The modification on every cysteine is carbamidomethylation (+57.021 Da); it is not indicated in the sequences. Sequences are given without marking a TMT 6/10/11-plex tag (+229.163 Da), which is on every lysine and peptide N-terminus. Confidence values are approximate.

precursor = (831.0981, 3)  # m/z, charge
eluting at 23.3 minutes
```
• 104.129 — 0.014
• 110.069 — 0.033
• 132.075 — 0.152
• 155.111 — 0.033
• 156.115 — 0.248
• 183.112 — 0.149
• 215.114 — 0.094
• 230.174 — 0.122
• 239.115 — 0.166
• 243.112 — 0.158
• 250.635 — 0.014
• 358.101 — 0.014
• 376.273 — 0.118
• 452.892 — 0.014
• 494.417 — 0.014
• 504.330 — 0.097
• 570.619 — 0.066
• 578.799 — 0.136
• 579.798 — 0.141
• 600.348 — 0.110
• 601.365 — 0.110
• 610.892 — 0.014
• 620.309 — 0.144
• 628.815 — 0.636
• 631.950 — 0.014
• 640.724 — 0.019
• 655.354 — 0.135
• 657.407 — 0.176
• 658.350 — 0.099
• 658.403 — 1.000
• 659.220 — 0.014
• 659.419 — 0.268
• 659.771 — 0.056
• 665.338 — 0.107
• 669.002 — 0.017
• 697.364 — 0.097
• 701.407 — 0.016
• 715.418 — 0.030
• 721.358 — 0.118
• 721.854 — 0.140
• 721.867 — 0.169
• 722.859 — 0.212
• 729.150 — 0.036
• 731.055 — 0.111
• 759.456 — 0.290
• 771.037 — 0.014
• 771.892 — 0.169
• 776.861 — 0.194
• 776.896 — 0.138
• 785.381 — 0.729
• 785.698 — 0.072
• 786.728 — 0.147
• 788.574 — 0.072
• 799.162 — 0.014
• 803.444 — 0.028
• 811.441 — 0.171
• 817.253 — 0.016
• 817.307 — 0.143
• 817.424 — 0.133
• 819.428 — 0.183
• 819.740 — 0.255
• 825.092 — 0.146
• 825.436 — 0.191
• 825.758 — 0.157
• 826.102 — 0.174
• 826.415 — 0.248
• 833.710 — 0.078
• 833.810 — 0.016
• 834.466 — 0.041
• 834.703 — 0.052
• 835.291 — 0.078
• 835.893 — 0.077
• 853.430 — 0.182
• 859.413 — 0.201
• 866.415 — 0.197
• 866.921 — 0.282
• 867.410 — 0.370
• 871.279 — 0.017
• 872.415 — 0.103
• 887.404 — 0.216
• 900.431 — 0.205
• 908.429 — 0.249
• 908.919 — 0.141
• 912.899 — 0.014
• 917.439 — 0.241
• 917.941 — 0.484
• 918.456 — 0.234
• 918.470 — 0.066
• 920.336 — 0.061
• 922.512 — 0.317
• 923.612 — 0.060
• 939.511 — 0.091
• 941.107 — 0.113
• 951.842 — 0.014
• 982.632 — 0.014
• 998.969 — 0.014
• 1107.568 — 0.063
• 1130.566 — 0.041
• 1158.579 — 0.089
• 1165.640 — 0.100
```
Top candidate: EAGITTHTDTANQYTPGQK
Match confidence: 0.99
Modified residues: only the fixed ones
Monoisotopic mass: 2490.2756 Da
Error: -1.3 ppm
Cleavages seen: 10 of 18
Neutral mass: 2490.272 Da
Order not shown by the fragments: E1-I4, T6-H7, T8-T10, A11-N12, P16-G17
Fragment assignments: Imm-H (110.069) | y1 (376.273) | y2 (504.330) | b4 (600.348) | b10 2+ (628.815) | y4 (658.403) | b5 (701.407) | b12 2+ (721.358) | b12 2+ iso1 (721.854) | y5 (759.456) | b13-NH3 2+ (776.861) | y12 2+ (776.896) | b13 2+ (785.381) | parent-H2O 3+ (825.092) | parent-NH3 3+ (825.436) | b14 2+ (866.921) | b15-H2O 2+ (908.429) | b15-NH3 2+ (908.919) | b15 2+ (917.439) | b15 2+ iso1 (917.941) | y6 (922.512) | b7 (939.511)

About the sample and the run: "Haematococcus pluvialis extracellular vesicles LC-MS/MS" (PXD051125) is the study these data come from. Sample details: organism: Haematococcus pluvialis; material: extracellular vesicles from culture medium; treatment: high light (350 µmol/m2/s) and sodium acetate (45 mM) stress; extract: exosome protein extraction kit, tryptic peptides; method: TMT labelling, HPLC fractionation, LC-MS/MS. Digest: trypsin.